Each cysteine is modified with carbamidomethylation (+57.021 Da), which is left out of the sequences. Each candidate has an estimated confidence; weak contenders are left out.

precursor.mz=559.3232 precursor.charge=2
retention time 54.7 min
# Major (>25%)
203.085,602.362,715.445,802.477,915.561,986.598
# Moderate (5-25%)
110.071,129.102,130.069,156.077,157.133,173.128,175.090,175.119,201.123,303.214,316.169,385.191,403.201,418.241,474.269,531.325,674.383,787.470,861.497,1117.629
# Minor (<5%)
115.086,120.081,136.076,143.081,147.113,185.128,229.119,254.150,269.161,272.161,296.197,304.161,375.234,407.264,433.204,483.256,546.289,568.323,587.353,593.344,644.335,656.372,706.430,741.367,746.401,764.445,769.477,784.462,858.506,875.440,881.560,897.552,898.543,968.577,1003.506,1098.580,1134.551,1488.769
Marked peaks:
147.113  y1 +K
303.214  y2 +R
418.241  y3 +D
531.325  y4 +I
602.362  y5 +A
715.445  y6 +L
802.477  y7 +S
915.561  y8 +L
986.598  y9 +A
203.085  b2 +MA
316.169  b3 +L
403.201  b4 +S
129.102  y1-H2O
784.462  y7-H2O
897.552  y8-H2O
898.543  y8-NH3
385.191  b4-H2O
175.090  a2
157.133  int AL-CO
173.128  int LS-CO
185.128  int AL
201.123  int LS
229.119  int ID
254.150  int ALS-H2O
272.161  int ALS
Possible peptides:
  MALSLAIDRK - 99%
Mass error: -0.6 ppm; Intensity explained: 75%; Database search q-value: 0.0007; Measured neutral mass: 1116.632 Da

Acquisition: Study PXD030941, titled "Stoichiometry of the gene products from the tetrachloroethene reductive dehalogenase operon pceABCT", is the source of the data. The protease here was trypsin. Source instrument: Orbitrap Exploris 480.